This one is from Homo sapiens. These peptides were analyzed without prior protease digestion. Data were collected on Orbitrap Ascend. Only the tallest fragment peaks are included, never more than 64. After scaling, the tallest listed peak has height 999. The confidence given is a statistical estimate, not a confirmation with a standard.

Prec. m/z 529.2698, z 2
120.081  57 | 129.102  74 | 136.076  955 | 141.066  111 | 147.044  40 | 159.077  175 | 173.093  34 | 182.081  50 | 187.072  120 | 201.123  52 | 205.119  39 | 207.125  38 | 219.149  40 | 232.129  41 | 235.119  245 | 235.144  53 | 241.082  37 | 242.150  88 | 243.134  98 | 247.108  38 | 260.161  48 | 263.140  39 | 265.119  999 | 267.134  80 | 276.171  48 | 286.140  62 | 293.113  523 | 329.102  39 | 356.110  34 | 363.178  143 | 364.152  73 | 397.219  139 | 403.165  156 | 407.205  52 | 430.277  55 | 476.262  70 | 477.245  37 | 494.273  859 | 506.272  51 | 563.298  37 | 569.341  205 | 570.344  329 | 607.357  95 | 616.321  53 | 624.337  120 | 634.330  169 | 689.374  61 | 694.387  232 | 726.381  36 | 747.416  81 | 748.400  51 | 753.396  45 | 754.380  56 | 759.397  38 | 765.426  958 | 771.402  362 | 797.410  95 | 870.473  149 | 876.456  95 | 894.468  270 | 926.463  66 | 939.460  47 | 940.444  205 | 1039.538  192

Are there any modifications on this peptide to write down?
No, none.

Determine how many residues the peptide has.
Residues: 9.

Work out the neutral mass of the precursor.
1056.525 Da, found by subtracting 1.00728 from the m/z and multiplying the difference by 2.

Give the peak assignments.
260.161 y2 +QI, 397.219 y3 +H, 494.273 y4 +P, 607.357 y5 +L, 694.387 y6 +S, 765.426 y7 +A, 894.468 y8 +E, 293.113 b2 +YE, 364.152 b3 +A, 242.150 y2-H2O, 243.134 y2-NH3, 476.262 y4-H2O, 477.245 y4-NH3, 747.416 y7-H2O, 748.400 y7-NH3, 876.456 y8-H2O, 265.119 a2, 141.066 int(AS-H2O), 159.077 int(AS), 201.123 int(SL), 207.125 int(PH-CO), 235.119 int(PH), 363.178 int(PHQ), 136.076 imm(Y)

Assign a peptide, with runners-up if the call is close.
YEASLPHQI 0.99

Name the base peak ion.
m/z 265.119 is due to a2, that is, the first 2 residues (YE), charge 1+, minus CO.

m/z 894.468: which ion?
You are looking at y8 at m/z 894.468, which corresponds to the last 8 residues (EASLPHQI), charge 1+.

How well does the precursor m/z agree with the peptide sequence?
That is an error of +1.0 ppm, since the calculated m/z is 529.2693.